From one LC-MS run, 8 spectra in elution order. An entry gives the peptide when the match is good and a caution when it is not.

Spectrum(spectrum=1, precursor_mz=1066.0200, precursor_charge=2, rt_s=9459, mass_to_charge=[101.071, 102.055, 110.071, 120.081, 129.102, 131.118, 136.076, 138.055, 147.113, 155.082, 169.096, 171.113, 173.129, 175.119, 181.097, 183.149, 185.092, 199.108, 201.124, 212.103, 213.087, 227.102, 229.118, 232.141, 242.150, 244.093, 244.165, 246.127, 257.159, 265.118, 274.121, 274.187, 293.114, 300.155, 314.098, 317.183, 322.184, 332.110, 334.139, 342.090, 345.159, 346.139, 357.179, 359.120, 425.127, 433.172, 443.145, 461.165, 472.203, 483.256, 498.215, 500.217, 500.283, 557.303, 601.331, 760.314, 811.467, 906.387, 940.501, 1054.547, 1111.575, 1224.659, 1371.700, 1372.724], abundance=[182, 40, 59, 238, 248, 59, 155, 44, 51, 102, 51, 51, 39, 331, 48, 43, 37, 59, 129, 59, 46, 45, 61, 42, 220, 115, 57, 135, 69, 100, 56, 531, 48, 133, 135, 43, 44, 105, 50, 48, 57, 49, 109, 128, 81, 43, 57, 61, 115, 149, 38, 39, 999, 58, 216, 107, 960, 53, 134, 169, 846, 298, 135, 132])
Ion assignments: 500.28 y(4) | 811.47 y(7) | 1111.58 y(10) | 274.19 y(2) | 175.12 y(1) | 1224.66 y(11) | 120.08 immonium F | 242.15 internal-LQ | 601.33 y(5) | 101.07 immonium Q | 1054.55 y(9) | 483.26 y(4)-NH3 | 314.10 internal-DDT-H2O | 940.50 y(8) | 300.16 b(3) | 201.12 internal-DL-CO | 359.12 internal-QDD | 244.09 internal-QD | 472.20 internal-DLQD | 357.18 internal-DLQ | 332.11 internal-DDT | 257.16 y(2)-NH3 | 229.12 internal-DL | 199.11 internal-TP | 906.39 b(8) | 171.11 internal-IG | 181.10 internal-TP-H2O | 227.10 internal-EP | 102.06 immonium E
Ranked matches:
* ADLQDDTFIGNEPLTPEVR with an M+1 precursor: highly likely, 90%
Modifications: none
Elemental formula: C92H144N24O34
Share of listed intensity explained: 73%
Species: Homo sapiens
Order not shown by the fragments: A1-L3, Q4-F8, P13-L14, P16-E17

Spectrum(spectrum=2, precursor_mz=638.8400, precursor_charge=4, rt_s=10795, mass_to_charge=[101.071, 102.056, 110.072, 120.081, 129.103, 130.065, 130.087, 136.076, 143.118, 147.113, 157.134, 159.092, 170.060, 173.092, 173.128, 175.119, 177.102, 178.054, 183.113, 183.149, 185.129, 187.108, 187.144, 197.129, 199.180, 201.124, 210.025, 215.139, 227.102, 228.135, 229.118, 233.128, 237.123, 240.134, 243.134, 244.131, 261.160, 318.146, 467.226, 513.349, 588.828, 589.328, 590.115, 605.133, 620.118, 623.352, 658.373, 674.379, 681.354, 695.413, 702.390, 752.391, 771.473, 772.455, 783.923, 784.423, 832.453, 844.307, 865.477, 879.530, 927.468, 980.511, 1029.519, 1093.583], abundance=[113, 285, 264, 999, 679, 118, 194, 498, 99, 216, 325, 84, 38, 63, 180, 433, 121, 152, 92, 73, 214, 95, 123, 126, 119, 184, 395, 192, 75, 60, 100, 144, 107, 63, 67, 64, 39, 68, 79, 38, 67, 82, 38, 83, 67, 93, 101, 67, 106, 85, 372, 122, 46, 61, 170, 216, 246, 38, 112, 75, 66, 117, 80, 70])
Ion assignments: 120.08 immonium F | 136.08 immonium Y | 175.12 y(1) | 702.39 y(12) 2+ | 102.06 a(1) | 832.45 y(14) 2+ | 784.42 y(13) 2+ 13C | 215.14 a(2) | 783.92 y(13) 2+ | 101.07 immonium Q | 589.33 y(9) 2+ 13C | 318.15 internal-PYG | 243.13 b(2) | 588.83 y(9) 2+ | 228.14 internal-GAV
Ranked matches:
* ELKELFEPYGAVYQINVLRDR: highly likely, 90%
Modifications: none
Elemental formula: C117H182N30O34
Share of listed intensity explained: 39%
Species: Homo sapiens
Order not shown by the fragments: E1-L2, K3-E7, G10-V12, Y13-D20

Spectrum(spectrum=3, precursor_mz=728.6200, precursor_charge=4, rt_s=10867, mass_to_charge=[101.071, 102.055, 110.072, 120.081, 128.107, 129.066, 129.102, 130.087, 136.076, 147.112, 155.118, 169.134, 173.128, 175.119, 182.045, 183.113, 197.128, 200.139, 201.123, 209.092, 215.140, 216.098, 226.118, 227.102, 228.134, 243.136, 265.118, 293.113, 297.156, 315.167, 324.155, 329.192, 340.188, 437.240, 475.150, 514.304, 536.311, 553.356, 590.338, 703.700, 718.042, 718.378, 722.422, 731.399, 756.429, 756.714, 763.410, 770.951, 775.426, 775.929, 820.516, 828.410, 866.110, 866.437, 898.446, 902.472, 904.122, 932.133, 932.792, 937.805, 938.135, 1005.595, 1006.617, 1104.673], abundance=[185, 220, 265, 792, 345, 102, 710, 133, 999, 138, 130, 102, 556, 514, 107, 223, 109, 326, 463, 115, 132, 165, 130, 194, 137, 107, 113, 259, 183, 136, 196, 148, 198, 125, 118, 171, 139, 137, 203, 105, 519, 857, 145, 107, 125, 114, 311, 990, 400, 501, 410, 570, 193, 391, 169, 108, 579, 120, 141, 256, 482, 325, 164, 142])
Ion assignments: 718.38 y(18) 3+ 13C | 120.08 immonium F | 904.12 y(23) 3+ | 828.41 y(21) 3+ | 173.13 a(2) | 718.04 y(18) 3+ | 175.12 y(1) | 775.93 y(13) 2+ 13C | 938.14 y(24) 3+ 13C | 201.12 b(2) | 775.43 y(13) 2+ | 866.44 y(22) 3+ 13C | 763.41 y(7) | 937.81 y(24) 3+ | 183.11 b(2)-H2O | 102.06 immonium E | 590.34 y(10) 2+ | 866.11 y(22) 3+ | 101.07 immonium Q | 297.16 b(3)-H2O | 315.17 b(3)
Ranked matches:
* VTNLSEDTRETDLQELFRPFGSISR with an M+1 precursor: highly likely, 90%
Modifications: none
Elemental formula: C125H200N36O44
Share of listed intensity explained: 48%
Species: Homo sapiens
Order not shown by the fragments: S5-D7, T8-D12, L13-E15, L16-R18, P19-S24

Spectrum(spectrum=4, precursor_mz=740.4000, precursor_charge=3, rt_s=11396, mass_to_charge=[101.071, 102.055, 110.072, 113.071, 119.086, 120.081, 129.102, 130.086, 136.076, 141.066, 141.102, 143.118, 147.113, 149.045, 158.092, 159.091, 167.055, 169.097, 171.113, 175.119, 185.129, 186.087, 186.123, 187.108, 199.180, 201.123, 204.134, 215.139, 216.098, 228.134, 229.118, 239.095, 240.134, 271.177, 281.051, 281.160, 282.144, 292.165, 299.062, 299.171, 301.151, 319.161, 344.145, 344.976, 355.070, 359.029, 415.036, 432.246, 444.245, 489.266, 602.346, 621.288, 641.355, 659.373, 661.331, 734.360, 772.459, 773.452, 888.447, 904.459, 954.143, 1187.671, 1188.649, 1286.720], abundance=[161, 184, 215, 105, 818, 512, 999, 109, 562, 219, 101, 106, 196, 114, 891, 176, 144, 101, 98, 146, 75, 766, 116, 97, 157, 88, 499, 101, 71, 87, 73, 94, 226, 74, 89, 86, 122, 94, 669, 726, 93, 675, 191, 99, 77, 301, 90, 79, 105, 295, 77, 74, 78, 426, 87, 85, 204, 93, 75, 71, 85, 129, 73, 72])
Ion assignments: 129.10 y(1)-H2O | 158.09 a(2) | 186.09 b(2) | 299.17 b(3) | 319.16 y(3) | 136.08 immonium Y | 204.13 y(2) | 659.37 y(7) | 489.27 y(5) | 772.46 y(8) | 147.11 y(1) | 344.15 internal-IDD | 101.07 immonium Q | 1187.67 y(12) | 282.14 b(3)-NH3 | 186.12 y(2)-H2O | 130.09 y(1)-NH3 | 143.12 internal-LG-CO | 171.11 internal-LG | 187.11 y(2)-NH3 | 292.17 internal-YK | 301.15 y(3)-H2O | 201.12 internal-VT | 228.13 internal-QV | 281.16 b(3)-H2O | 432.25 y(4) | 602.35 y(6) | 185.13 internal-AI | 271.18 a(3) | 229.12 internal-ID | 1286.72 y(13) | 216.10 internal-SQ
Ranked matches:
* NAIIDDYKVTSQVLGLGIN[Deamidated]GK: almost certain, 99%
Modifications: deamidation on N19
Elemental formula: C98H163N25O33
Share of listed intensity explained: 60%
Species: Homo sapiens
Order not shown by the fragments: N1-A2, I4-K8, T10-V13

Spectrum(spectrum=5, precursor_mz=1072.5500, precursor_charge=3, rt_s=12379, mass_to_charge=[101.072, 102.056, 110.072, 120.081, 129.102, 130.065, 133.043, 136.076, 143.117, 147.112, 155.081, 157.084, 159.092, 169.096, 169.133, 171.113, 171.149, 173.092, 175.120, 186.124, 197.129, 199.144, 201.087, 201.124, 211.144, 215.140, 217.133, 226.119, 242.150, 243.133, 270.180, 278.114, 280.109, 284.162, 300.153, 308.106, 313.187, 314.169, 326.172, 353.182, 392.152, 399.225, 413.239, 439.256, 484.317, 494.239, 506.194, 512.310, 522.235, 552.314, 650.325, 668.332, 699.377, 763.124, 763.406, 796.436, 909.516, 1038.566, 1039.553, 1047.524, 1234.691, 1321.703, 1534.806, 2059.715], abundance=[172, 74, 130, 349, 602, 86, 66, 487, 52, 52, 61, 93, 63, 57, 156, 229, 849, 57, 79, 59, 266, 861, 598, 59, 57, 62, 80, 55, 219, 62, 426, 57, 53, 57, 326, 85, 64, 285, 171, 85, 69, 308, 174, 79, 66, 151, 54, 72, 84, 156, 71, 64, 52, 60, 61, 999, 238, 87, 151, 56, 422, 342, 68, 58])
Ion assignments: 796.44 y(7) | 199.14 b(2) | 171.15 a(2) | 129.10 y(1)-H2O | 201.09 internal-AE | 136.08 immonium Y | 270.18 b(3) | 1234.69 y(11) | 120.08 immonium F | 1321.70 y(12) | 300.15 internal-VAE | 399.23 b(4) | 314.17 internal-AEL | 197.13 internal-PV | 909.52 y(8) | 171.11 internal-VA | 242.15 internal-LQ | 413.24 internal-VAEL | 101.07 immonium Q | 326.17 internal-PVE | 169.13 internal-PV-CO | 552.31 y(5) | 1038.57 y(9) | 308.11 internal-C[Carbamidomethyl]F | 522.24 internal-TC[Carbamidomethyl]FI | 439.26 internal-PVEL | 102.06 immonium E | 512.31 b(5) | 650.33 internal-PFGGYK | 1534.81 y(14) | 133.04 immonium C(cam) | 313.19 internal-LQA | 243.13 internal-EL | 215.14 internal-EL-CO | 173.09 internal-AE-CO | 278.11 internal-NY | 284.16 internal-VSP | 211.14 internal-LP | 280.11 internal-C[Carbamidomethyl]F-CO | 699.38 y(6) | 143.12 internal-VA-CO | 147.11 y(1)
Ranked matches:
* VVAELQAGTC[Carbamidomethyl]FINNYNVSPVELPFGGYKK with an M+1 precursor: highly likely, 90%
Modifications: carbamidomethylation on C10
Elemental formula: C147H224N36O43S
Share of listed intensity explained: 85%
Species: Homo sapiens
Order not shown by the fragments: Q6-Y15, N16-V17, P19-V20, G25-K28

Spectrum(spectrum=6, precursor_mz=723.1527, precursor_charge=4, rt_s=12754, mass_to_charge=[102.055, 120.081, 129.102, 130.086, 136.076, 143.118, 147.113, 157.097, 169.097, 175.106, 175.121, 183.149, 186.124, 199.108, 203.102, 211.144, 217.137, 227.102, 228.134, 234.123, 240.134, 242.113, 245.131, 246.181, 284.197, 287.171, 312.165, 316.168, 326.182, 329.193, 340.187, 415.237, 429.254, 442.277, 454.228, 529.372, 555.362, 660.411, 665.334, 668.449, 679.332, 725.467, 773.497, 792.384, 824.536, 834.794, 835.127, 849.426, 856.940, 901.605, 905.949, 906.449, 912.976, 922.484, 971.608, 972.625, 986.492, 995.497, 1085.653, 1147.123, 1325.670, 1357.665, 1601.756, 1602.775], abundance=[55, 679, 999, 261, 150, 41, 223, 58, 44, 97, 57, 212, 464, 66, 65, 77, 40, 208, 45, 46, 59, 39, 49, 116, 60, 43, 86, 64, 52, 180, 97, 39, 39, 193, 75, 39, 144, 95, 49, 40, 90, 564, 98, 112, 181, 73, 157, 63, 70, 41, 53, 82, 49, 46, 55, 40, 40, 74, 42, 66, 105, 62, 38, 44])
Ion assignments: 129.10 y(1)-H2O | 120.08 immonium F | 130.09 y(1)-NH3 | 147.11 y(1) | 835.13 y(23) 3+ 13C | 246.18 y(2) | 773.50 y(7) | 175.11 a(2) | 340.19 internal-PIE | 660.41 y(6) | 834.79 y(23) 3+ | 856.94 b(17) 2+ | 203.10 b(2) | 316.17 internal-MLA | 284.20 internal-LAV | 102.06 immonium E | 287.17 internal-TGK | 986.49 b(19)-NH3 2+ | 415.24 internal-MLAV | 429.25 internal-LMLA | 529.37 y(5) | 242.11 b(3)-H2O
Ranked matches:
* TTGKPIEASIRGELSGDFEKLMLAVVK: highly likely, 90%
Modifications: none
Elemental formula: C128H217N33O40S
Share of listed intensity explained: 45%
Species: Homo sapiens
Order not shown by the fragments: G3-K4, P5-D17, F18-K20, L23-V25

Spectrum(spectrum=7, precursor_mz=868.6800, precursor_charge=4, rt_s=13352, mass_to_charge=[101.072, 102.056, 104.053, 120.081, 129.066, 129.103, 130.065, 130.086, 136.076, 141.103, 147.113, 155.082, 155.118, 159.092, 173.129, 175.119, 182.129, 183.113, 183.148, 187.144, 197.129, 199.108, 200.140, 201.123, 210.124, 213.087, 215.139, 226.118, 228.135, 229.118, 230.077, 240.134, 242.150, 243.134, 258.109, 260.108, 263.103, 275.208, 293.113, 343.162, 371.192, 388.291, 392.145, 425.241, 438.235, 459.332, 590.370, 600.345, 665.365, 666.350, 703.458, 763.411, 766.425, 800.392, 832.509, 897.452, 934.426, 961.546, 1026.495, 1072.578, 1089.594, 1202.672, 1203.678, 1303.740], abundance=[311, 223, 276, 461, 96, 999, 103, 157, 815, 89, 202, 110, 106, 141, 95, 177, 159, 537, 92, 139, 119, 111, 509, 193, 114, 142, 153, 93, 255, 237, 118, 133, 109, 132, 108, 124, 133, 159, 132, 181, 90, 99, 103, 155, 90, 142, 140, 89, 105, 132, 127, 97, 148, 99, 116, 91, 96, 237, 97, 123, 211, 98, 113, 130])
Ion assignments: 129.10 y(1)-H2O | 136.08 immonium Y | 200.14 a(2) | 101.07 a(1) | 104.05 immonium M | 228.14 b(2) | 961.55 y(8) | 229.12 internal-LD | 102.06 immonium E | 1089.59 y(9) | 147.11 y(1) | 201.12 internal-LD-CO | 343.16 internal-LDN | 275.21 y(2) | 130.09 y(1)-NH3 | 215.14 internal-LT | 459.33 y(4) | 590.37 y(5) | 187.14 internal-LT-CO | 666.35 b(6)-NH3 | 243.13 internal-LE | 293.11 internal-Q[Deamidated]Y | 1303.74 y(11) | 703.46 y(6) | 1072.58 y(9)-NH3 | 197.13 internal-LT-H2O | 230.08 internal-DN | 832.51 y(7) | 210.12 b(2)-H2O | 1203.68 y(10) 13C | 242.15 internal-LQ | 258.11 internal-QE | 665.37 b(6)-H2O | 800.39 b(14)-NH3 2+ | 388.29 y(3) | 1202.67 y(10) | 1026.50 b(9)-H2O | 897.45 b(8)-H2O | 371.19 internal-LQE | 438.24 b(4)-H2O
Ranked matches:
* QVLDNLTMEKSDLEMQ[Deamidated]YETLQEELMALKK: more likely than not, 75%
* QVLDNLTMEKSDLEMQYETLQEELMALKK with an M+1 precursor: less likely, 10%
Species: Homo sapiens

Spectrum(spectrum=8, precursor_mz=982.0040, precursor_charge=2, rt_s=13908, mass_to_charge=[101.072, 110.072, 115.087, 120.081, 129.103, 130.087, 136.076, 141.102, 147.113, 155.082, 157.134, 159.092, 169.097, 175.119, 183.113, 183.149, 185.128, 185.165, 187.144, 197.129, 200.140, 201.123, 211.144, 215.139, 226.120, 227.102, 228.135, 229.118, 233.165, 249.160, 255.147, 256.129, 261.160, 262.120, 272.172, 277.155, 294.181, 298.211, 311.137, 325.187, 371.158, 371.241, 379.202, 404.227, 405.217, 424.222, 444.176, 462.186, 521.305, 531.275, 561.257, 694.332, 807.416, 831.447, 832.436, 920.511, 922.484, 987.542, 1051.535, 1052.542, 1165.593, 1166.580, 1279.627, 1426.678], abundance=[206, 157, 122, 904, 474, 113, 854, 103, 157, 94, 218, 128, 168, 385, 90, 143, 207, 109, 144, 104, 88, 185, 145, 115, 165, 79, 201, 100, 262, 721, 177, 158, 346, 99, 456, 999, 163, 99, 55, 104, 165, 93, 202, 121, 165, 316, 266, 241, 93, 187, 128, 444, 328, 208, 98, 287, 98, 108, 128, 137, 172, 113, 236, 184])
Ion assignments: 277.16 b(2) | 120.08 immonium F | 136.08 immonium Y | 249.16 a(2) | 272.17 y(2) | 694.33 y(5) | 175.12 y(1) | 261.16 internal-LF | 807.42 y(6) | 424.22 b(3) | 920.51 y(7) | 233.17 internal-LF-CO | 1279.63 y(10) | 531.28 y(4) | 1426.68 y(11) | 255.15 y(2)-NH3 | 1165.59 y(9) | 1052.54 y(8) 13C | 1051.54 y(8) | 197.13 internal-VP | 262.12 internal-FN | 371.24 y(3)
Ranked matches:
* YLFLFNNMLLYC[Carbamidomethyl]VPR: almost certain, 99%
Modifications: carbamidomethylation on C12
Elemental formula: C94H139N21O21S2
Share of listed intensity explained: 55%
Species: Homo sapiens
Order not shown by the fragments: Y1-L2

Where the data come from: Sample source (organism): Homo sapiens. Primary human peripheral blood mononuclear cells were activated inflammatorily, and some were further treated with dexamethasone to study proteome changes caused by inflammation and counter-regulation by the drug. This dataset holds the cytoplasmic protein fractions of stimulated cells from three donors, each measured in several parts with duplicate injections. Sample conditions: material: peripheral blood mononuclear cells; treatment: inflammatory stimulation; extract: cytoplasmic protein fraction; method: Q Exactive, shotgun LC-MS/MS. Digestion of the proteins employed trypsin. Fragmentation: HCD.